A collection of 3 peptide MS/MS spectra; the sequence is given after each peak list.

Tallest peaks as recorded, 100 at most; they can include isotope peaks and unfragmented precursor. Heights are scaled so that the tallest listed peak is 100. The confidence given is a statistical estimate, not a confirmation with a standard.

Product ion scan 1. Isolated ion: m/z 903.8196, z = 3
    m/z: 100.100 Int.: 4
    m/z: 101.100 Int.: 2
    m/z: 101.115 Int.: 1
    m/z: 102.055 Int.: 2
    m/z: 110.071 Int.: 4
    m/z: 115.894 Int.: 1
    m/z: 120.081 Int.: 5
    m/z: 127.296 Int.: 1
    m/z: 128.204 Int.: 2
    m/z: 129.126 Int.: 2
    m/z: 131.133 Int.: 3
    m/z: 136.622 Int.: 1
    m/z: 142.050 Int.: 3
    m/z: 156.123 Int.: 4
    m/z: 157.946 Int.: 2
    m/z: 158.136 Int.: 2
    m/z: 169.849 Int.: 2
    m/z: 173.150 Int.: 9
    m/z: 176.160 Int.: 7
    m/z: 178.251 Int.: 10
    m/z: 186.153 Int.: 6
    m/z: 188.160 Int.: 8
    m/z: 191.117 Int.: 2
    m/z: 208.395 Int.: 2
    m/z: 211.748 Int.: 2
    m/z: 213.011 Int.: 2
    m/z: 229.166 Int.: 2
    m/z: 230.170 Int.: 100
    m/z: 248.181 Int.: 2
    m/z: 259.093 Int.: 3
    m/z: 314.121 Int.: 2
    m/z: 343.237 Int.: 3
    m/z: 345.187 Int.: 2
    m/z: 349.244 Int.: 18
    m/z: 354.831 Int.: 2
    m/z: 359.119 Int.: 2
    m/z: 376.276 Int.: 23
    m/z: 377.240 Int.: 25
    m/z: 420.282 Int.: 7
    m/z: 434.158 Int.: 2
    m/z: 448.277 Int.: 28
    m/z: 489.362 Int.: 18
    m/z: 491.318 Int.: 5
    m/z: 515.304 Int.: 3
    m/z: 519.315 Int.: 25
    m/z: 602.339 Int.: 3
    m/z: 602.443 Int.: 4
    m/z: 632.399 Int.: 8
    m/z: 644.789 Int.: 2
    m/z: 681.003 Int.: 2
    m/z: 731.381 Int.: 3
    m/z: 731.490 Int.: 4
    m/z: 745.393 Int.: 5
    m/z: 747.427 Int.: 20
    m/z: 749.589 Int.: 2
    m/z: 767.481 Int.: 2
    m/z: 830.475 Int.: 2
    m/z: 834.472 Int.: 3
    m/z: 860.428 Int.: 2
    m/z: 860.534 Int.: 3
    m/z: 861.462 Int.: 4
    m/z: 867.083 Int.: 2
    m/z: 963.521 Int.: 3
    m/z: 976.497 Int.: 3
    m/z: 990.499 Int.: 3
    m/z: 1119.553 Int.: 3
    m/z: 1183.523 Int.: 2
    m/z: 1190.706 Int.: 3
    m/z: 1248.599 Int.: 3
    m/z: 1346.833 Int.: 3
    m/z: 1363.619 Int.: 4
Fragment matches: 376.276 = y(1) | 489.362 = y(2) | 602.443 = y(3) | 731.490 = y(4) | 860.534 = y(5) | 1346.833 = y(7) | 377.240 = b(1) | 448.277 = b(2) | 519.315 = b(3) | 632.399 = b(4) | 747.427 = b(5) | 861.462 = b(6) | 1119.553 = b(8) | 1248.599 = b(9) | 1363.619 = b(10) | 349.244 = a(1) | 420.282 = a(2) | 491.318 = a(3) | 259.093 = internal-EE | 359.119 = internal-DNE | 602.339 = internal-EDK[+229.1629] | 731.381 = internal-EEDK[+229.1629] | 745.393 = internal-K[+229.1629]EEE | 102.055 = immonium E | 120.081 = immonium F | 230.170 = cleaved tag | 129.126 = reporter ion | 131.133 = reporter ion
Putative peptide: [+229.1629]-FAALDNEEEDK[+229.1629]EEEIIK[+229.1629]
Estimated probability: 0.99

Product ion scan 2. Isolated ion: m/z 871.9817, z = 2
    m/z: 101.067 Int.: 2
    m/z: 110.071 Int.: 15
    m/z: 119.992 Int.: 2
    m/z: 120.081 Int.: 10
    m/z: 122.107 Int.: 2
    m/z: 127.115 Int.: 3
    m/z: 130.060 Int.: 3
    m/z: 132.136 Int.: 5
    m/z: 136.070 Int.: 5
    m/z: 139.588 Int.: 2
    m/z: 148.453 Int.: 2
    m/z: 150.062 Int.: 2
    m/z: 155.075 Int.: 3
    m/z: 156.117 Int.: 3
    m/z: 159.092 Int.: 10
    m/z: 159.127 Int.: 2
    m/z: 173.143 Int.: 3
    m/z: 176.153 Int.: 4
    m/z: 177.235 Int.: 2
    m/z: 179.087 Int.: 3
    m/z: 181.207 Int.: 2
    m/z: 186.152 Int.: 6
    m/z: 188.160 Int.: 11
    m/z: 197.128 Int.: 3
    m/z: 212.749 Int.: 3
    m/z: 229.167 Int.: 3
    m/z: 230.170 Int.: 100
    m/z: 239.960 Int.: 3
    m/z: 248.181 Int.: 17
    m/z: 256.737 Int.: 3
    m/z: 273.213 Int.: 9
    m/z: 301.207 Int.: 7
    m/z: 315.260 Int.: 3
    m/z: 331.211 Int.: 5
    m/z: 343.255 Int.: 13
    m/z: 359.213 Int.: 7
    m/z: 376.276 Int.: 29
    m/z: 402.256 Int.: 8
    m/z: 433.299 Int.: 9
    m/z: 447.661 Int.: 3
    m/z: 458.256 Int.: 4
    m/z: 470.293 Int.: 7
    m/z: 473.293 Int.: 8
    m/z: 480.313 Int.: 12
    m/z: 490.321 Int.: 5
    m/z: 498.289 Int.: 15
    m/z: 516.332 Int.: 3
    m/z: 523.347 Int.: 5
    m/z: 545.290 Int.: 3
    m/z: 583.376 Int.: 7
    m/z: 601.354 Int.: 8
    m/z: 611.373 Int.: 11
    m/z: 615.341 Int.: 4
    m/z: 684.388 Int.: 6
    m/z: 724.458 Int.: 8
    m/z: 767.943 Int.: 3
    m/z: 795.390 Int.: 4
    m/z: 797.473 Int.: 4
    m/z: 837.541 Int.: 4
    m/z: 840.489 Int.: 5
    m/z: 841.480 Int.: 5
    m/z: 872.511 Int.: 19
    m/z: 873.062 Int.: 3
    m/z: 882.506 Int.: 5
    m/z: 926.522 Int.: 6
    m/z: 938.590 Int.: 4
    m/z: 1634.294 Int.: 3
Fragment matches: 376.276 = y(1) | 523.347 = y(2) | 882.506 = y(5) | 498.289 = y(6)^2+ | 301.207 = b(1) | 402.256 = b(2) | 473.293 = b(3) | 601.354 = b(4) | 684.388 = b(5)-CH4SO | 797.473 = b(6)-CH4SO | 926.522 = b(7)-CH4SO | 273.213 = a(1) | 120.081 = immonium F | 230.170 = cleaved tag
Putative peptide: [+229.1629]-ATAQM[+15.9949]LEVMFK[+229.1629]
Estimated probability: 0.95

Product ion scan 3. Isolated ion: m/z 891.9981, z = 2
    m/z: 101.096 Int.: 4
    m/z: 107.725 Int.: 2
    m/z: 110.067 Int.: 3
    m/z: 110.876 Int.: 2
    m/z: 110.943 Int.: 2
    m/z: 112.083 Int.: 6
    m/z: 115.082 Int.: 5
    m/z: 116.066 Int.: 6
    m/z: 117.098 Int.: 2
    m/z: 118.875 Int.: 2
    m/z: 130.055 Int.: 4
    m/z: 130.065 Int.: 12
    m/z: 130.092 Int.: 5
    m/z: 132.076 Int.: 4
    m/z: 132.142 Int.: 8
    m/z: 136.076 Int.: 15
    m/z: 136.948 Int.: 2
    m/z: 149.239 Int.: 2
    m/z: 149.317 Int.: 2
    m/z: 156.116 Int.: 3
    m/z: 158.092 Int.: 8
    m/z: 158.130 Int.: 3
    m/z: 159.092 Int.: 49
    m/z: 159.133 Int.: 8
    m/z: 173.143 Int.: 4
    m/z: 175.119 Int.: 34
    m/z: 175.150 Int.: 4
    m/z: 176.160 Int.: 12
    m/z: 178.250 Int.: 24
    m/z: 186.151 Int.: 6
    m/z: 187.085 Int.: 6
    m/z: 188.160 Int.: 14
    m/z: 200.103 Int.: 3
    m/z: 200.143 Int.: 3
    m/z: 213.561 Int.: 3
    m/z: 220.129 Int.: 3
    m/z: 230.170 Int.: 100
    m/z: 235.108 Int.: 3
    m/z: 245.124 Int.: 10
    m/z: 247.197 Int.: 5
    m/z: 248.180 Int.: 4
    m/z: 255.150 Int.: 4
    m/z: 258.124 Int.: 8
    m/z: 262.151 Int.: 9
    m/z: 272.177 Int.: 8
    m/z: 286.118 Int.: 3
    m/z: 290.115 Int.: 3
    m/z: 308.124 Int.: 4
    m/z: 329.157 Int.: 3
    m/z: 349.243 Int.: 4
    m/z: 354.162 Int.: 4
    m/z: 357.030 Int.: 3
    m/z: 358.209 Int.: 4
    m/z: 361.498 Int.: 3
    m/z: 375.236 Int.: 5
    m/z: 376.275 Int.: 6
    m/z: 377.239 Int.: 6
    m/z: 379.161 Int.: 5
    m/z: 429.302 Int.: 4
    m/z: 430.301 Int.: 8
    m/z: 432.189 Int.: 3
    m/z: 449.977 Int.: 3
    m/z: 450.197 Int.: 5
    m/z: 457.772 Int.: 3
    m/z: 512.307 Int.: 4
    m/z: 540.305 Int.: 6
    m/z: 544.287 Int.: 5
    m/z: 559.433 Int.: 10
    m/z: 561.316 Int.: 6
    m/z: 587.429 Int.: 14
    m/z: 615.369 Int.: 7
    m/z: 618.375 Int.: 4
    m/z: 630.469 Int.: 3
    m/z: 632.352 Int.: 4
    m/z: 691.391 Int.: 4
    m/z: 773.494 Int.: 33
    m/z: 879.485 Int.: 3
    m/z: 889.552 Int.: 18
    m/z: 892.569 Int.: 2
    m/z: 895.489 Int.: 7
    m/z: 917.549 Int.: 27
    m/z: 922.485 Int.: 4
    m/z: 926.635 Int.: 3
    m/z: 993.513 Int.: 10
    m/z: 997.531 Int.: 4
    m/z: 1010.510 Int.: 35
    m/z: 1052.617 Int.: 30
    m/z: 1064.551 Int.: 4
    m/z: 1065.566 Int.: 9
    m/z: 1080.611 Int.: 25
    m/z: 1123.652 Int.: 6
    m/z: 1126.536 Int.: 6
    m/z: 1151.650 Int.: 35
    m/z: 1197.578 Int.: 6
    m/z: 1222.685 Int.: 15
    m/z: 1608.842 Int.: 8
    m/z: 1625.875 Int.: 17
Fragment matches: 175.119 = y(1) | 262.151 = y(2) | 375.236 = y(3) | 561.316 = y(4) | 632.352 = y(5) | 1010.510 = y(9) | 587.429 = b(1) | 773.494 = b(3) | 917.549 = b(5) | 1080.611 = b(6) | 1151.650 = b(7) | 1222.685 = b(8) | 158.092 = y(1)-NH3 | 245.124 = y(2)-NH3 | 358.209 = y(3)-NH3 | 544.287 = y(4)-NH3 | 559.433 = a(1) | 630.469 = a(2) | 889.552 = a(5) | 1052.617 = a(6) | 1123.652 = a(7) | 235.108 = internal-YA | 258.124 = internal-AW | 290.115 = internal-GSY-H2O | 308.124 = internal-GSY | 379.161 = internal-GSYA | 136.076 = immonium Y | 159.092 = immonium W | 230.170 = cleaved tag
Putative peptide: [+229.1629]-K[+229.1629]ADGSYAAWLSR
Estimated probability: 0.99

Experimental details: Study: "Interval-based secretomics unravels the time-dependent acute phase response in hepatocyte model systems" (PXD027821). The sample analysed here came from Homo sapiens. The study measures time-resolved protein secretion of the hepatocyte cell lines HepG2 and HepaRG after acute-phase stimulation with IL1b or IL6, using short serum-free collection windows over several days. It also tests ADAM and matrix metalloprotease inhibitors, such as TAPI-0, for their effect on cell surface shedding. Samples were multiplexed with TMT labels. Secretomes dried, processed by SP3, digested with trypsin/LysC, TMT-labelled, pooled, high-pH reversed-phase fractionated into 8 fractions; nanoLC C18 50 cm, DDA on Q Exactive Plus or Orbitrap Fusion Lumos. Enzyme: trypsin.